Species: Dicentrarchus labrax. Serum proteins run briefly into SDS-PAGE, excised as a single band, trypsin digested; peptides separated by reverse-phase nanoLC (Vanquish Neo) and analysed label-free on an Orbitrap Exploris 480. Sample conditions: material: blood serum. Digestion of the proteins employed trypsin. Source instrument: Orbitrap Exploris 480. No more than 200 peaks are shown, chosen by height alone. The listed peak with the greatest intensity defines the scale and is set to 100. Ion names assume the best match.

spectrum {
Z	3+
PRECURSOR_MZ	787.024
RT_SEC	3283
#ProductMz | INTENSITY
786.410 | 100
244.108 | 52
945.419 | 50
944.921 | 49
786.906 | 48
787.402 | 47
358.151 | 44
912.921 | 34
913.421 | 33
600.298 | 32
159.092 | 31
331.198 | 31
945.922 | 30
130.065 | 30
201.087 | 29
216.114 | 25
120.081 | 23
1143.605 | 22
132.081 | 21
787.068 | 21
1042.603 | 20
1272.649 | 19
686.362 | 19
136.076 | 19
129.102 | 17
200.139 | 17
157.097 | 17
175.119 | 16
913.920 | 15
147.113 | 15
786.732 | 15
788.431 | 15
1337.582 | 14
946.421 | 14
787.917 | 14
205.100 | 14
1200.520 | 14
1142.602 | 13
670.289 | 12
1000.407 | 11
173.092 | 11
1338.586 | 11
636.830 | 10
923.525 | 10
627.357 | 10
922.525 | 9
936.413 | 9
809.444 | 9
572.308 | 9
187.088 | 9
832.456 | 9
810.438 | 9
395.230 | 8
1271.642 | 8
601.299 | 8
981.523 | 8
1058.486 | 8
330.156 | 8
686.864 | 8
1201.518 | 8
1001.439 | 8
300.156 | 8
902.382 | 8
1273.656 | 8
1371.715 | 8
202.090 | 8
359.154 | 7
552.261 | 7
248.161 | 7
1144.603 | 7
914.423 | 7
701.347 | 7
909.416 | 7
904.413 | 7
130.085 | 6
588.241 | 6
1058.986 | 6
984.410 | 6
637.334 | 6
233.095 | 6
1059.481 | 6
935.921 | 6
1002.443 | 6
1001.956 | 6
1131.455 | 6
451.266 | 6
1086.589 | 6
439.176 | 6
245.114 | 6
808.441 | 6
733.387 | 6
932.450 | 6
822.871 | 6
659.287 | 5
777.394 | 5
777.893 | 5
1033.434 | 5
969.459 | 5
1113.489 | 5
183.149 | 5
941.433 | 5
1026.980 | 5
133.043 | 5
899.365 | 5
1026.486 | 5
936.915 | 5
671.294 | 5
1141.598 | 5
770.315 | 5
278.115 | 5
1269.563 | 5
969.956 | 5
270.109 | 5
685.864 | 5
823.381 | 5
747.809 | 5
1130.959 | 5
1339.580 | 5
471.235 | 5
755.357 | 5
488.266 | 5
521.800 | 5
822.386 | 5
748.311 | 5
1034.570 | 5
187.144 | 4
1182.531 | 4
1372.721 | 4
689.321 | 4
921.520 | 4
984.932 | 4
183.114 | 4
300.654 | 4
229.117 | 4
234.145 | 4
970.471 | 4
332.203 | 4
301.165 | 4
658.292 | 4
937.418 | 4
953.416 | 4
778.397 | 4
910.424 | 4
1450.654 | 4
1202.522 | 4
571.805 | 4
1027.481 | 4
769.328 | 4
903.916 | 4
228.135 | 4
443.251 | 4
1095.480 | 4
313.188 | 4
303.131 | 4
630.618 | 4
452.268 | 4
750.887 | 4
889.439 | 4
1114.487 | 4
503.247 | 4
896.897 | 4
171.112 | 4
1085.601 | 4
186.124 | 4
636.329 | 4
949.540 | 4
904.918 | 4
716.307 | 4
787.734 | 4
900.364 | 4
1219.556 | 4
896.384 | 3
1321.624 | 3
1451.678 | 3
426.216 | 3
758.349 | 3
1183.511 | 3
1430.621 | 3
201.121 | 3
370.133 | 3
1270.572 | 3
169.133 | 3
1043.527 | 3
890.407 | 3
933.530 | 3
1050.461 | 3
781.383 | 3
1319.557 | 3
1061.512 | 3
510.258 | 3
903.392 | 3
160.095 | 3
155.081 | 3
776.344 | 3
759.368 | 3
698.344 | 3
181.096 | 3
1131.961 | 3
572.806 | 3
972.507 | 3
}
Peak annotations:
147.113: y(1)
248.161: y(2)
395.230: y(3)
510.258: y(4)
670.289: y(5)
899.365: y(7)
1000.407: y(8)
1113.489: y(9)
1200.520: y(10)
1337.582: y(11)
1450.654: y(12)
822.871: y(14) 2+
944.921: y(16) 2+
1058.486: y(18) 2+
244.108: b(2)
358.151: b(3)
471.235: b(4)
129.102: y(1)-H2O
130.085: y(1)-NH3
1095.480: y(9)-H2O
1319.557: y(11)-H2O
912.921: y(16)-CH4SO 2+
935.921: y(16)-H2O 2+
936.413: y(16)-NH3 2+
1026.486: y(18)-CH4SO 2+
216.114: a(2)
330.156: a(3)
439.176: int PM(ox)GH
451.266: int IHSI
552.261: int PM(ox)GHI
689.321: int PM(ox)GHIH
120.081: immonium F
133.043: immonium C(cam)
159.092: immonium W
160.095: immonium W 13C
245.114: b(2) 13C
359.154: b(3) 13C
452.268: int IHSI 13C
671.294: y(5) 13C
900.364: y(7) 13C
913.421: y(16)-CH4SO 2+ 13C
913.920: y(16)-CH4SO 2+ 13C2
914.423: y(16)-CH4SO 2+ 13C3
936.915: y(16)-NH3 2+ 13C
937.418: y(16)-NH3 2+ 13C2
945.419: y(16) 2+ 13C
945.922: y(16) 2+ 13C2
946.421: y(16) 2+ 13C3
1026.980: y(18)-CH4SO 2+ 13C
1027.481: y(18)-CH4SO 2+ 13C2
1058.986: y(18) 2+ 13C
1059.481: y(18) 2+ 13C2
1114.487: y(9) 13C
1201.518: y(10) 13C
1202.522: y(10) 13C2
1338.586: y(11) 13C
1339.580: y(11) 13C2
Putative peptide: GWNIPM(ox)GHIHSITNDC(cam)DFTK (confidence 90%)
Theoretical neutral mass: 2358.0521 Da | Intensity explained: 37% | Bond coverage: 15 of 19 | Observed mass: 2358.050 Da | Peptide ends: one end was not made by the enzyme